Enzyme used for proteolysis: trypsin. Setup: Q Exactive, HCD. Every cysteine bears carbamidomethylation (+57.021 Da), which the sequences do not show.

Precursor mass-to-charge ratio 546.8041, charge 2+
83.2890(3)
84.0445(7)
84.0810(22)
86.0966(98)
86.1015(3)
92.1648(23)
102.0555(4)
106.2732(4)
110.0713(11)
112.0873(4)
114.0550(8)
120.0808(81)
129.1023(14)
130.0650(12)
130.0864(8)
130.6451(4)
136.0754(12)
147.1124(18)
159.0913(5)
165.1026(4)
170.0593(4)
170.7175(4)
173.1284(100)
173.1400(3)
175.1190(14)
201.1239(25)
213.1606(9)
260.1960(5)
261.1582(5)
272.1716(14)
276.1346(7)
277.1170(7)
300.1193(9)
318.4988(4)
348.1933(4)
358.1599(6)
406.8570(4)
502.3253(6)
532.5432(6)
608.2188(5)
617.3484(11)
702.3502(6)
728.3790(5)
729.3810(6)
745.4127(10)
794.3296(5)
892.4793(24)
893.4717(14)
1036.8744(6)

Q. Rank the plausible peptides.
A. SLFQDLELK
ID confidence: 99%

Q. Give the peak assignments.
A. 173.1284 [a2] | 86.0966 [imm(L/I)] | 120.0808 [imm(F)] | 201.1239 [b2] | 892.4793 [y7] | 84.0810 [imm(K-NH3)] | 147.1124 [y1] | 129.1023 [y1-H2O] | 617.3484 [y5] | 745.4127 [y6] | 130.0864 [y1-NH3] | 84.0445 [imm(E-H2O)] | 276.1346 [FQ internal] | 502.3253 [y4] | 358.1599 [DLE internal] | 260.1960 [y2] | 728.3790 [y6-NH3] | 261.1582 [LF internal] | 348.1933 [b3] | 102.0555 [imm(E)]

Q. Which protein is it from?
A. Glutamate receptor 2 (Gria2, P23819), residues 194 to 202.

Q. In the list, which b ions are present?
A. b2 and b3.

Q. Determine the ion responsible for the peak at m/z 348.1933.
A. m/z 348.1933: b3, the first 3 residues (SLF), charge 1+.

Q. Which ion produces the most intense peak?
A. m/z 173.1284 is a2: the first 2 residues (SL), charge 1+, minus CO.